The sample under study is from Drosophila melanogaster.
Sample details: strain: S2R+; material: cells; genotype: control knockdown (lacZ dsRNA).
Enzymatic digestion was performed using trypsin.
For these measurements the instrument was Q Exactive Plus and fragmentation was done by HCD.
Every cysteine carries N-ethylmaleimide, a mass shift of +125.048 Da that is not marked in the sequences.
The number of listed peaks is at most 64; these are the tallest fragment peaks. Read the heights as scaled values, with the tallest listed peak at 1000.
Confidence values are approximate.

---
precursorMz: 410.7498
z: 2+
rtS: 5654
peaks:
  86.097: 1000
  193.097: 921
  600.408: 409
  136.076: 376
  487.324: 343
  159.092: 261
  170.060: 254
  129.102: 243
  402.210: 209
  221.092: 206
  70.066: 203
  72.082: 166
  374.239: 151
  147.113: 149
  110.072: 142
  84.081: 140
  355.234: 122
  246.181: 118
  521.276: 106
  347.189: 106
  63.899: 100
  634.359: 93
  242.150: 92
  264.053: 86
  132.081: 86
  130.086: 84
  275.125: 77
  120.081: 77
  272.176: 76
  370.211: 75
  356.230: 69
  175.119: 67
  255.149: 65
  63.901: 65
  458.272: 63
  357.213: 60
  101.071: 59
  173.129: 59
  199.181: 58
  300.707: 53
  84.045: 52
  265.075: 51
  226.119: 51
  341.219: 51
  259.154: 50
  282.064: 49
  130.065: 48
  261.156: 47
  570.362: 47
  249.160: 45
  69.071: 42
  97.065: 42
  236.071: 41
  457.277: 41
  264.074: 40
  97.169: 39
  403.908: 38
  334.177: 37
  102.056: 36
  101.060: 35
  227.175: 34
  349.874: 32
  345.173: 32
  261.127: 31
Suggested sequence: GYIIQVK - fairly high
Mods: none; Theoretical neutral mass: 819.4854 Da; Error: -0.5 ppm; Share of listed intensity explained: 62%; Bonds covered: 5 of 6; Observed mass: 819.485 Da; Residues the ladder does not order: G1-Y2
Fragment annotation:
147.113	y1+ +K
246.181	y2+ +V
374.239	y3+ +Q
487.324	y4+ +I
600.408	y5+ +I
300.707	y5++
221.092	b2+ +GY
334.177	b3+ +I
129.102	y1-H2O+
130.086	y1-NH3+
356.230	y3-H2O+
357.213	y3-NH3+
193.097	a2+
199.181	internal-II-CO
227.175	internal-II
242.150	internal-IQ
341.219	internal-IQV
355.234	internal-IIQ
72.082	V immonium
84.045	Q-NH3 immonium
84.081	K-NH3 immonium
86.097	L/I immonium
101.071	Q immonium
136.076	Y immonium